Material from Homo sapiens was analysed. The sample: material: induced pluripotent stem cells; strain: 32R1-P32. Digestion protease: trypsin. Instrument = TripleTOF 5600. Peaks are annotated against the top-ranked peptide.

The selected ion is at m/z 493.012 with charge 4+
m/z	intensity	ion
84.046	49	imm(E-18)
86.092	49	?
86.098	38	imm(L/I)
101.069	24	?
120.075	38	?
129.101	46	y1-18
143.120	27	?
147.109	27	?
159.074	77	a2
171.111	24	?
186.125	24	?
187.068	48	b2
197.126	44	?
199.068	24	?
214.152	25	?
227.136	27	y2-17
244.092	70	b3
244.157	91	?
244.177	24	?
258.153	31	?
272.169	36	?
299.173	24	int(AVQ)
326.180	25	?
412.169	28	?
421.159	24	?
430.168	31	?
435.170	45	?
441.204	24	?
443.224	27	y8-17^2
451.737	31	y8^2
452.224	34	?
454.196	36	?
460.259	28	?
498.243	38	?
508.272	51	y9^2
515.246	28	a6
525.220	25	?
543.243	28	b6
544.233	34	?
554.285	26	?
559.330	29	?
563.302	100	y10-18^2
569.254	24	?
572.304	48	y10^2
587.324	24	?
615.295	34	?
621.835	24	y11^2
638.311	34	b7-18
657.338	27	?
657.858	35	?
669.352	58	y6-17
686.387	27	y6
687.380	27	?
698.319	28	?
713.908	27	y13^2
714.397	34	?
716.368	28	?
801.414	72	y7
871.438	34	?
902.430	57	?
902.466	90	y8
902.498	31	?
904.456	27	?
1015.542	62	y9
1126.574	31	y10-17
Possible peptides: {"DAGEGLLAVQITDQEGKPK": 0.99}
Calculated mass: 1968.0164 Da | Backbone bonds with an ion: 9 of 18 | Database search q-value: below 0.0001 | Taxon: Homo sapiens | Measured neutral mass: 1968.019 Da | Order not shown by the fragments: D1-A2, E4-L6, L7-A8, Q14-K19